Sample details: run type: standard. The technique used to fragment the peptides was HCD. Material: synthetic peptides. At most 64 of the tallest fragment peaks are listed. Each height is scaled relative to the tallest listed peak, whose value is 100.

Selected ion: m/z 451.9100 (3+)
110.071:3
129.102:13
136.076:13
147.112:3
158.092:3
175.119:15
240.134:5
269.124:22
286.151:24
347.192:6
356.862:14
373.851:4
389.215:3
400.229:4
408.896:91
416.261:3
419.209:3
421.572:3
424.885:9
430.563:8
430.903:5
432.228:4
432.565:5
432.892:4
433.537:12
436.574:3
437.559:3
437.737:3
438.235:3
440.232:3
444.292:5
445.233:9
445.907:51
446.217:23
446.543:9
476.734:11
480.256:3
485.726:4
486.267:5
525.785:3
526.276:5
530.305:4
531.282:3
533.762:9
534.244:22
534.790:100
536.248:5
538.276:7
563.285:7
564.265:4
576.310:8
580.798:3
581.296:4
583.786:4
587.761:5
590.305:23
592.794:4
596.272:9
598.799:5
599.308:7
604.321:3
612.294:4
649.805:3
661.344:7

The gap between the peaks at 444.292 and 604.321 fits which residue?
Peak-to-peak difference 160.029; matches cysteine (C) with carbamidomethylation, residue mass 160.031.

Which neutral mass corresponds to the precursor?
1352.708 Da, the result of (m/z minus 1.00728) times 3.

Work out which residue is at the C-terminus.
Arginine, symbol R.

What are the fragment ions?
175.12 -> y1 +R, 444.29 -> y4 +GVL, 604.32 -> y5 +C[Carbamidomethyl], 661.34 -> y6 +G, 437.74 -> y8^2 +GR, 486.27 -> y9^2 +P, 534.79 -> y10^2 +P, 356.86 -> y10^3, 408.90 -> y11^3 +R, 286.15 -> b2 +ER, 480.26 -> b4 +PP, 347.19 -> b6^2 +GR, 533.76 -> b10^2, 590.31 -> b11^2 +L, 158.09 -> y1-NH3, 526.28 -> y10-NH3^2, 269.12 -> b2-NH3, 581.30 -> b11-H2O^2, 445.91 -> parent-H2O^3, 438.24 -> y8^2 M+1

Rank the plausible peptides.
ERPPGRGC[Carbamidomethyl]GVLR (0.99)